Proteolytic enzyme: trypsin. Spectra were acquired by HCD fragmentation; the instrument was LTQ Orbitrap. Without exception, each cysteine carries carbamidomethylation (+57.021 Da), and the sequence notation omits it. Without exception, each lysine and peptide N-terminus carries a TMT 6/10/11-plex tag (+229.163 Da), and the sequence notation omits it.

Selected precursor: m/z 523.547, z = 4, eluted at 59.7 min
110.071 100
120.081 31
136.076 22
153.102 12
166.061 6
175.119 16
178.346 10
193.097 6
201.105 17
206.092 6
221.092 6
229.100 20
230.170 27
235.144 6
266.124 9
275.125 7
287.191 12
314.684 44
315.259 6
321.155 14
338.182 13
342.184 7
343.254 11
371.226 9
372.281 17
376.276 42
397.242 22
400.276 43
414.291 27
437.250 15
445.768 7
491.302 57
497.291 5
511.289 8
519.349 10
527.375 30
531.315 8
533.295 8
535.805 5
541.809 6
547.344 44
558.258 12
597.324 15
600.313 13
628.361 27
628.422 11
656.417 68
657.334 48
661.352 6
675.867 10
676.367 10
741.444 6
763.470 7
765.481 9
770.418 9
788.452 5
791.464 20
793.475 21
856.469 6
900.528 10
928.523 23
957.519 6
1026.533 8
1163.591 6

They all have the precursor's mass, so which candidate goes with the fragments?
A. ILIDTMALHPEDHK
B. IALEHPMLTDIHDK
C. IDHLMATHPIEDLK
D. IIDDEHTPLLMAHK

B

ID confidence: 0.99
Identified fragments: imm H = 110.071; b(4) = 656.417; y(2) = 491.302; y(3)²⁺ = 314.684; y(1) = 376.276; b(3) = 527.375; whole tag = 230.170; y(3) = 628.361; b(2) = 414.291; b(5)²⁺ = 397.242; b(5) = 793.475; int PM = 229.100; int PM-CO = 201.105; int PMLTD = 558.258; b(1) = 343.254; a(4) = 628.422; b(10)²⁺ 13C = 676.367; b(10)²⁺ = 675.867; y(4)²⁺ = 371.226; a(5) = 765.481; b(7)²⁺ = 511.289; b(6)²⁺ = 445.768; int PML = 342.184; y(4) = 741.444; y(6) = 957.519; y(5) = 856.469; a(1) = 315.259; y(7)²⁺ = 535.805
Probably mixed in: GLFPFHHQQIGYVYR, 4+, precursor 523.53. Ions: y(1) = 175.119; y(2) = 338.182; b(2) = 400.276; y(3) = 437.250; b(3) = 547.344; y(4) = 600.313; y(5) = 657.334; y(6) = 770.418; b(5) = 791.464; b(6) = 928.523; y(8) = 1026.533; y(9) = 1163.591